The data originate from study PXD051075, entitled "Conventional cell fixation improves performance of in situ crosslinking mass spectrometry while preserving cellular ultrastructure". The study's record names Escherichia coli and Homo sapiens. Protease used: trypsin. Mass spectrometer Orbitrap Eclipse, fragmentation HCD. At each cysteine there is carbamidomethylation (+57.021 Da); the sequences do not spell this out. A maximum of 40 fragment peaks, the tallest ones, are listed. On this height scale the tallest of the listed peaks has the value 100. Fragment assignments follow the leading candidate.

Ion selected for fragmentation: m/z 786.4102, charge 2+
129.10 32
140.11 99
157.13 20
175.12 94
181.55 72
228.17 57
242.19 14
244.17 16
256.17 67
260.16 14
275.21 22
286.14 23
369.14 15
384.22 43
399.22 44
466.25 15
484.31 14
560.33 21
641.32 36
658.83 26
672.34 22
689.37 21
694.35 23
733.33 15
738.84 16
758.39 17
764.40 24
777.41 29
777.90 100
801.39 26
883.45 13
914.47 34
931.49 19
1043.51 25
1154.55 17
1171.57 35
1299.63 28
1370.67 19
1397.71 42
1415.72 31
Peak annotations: a1 = 157.13, y1 = 175.12, a2 = 228.17, b2 = 256.17, b3 = 384.22, y7^2 = 466.25, y4 = 560.33, b5 = 641.32, y10^2 = 658.83, y5-NH3 = 672.34, y5 = 689.37, y11^2 = 694.35, precursor-H2O^2 = 777.41, precursor-NH3^2 = 777.90, y6-NH3 = 801.39, b7 = 883.45, y7-NH3 = 914.47, y7 = 931.49, y8-NH3 = 1043.51, y9-NH3 = 1171.57, y10-NH3 = 1299.63, y11-NH3 = 1370.67, b11 = 1397.71
Best match: K[Propionyl]AQQELEEQTRR [0.80] or [Propionyl]-KAQQELEEQTRR [0.10]
The fragments leave the site open.
Neutral mass: 1570.806 Da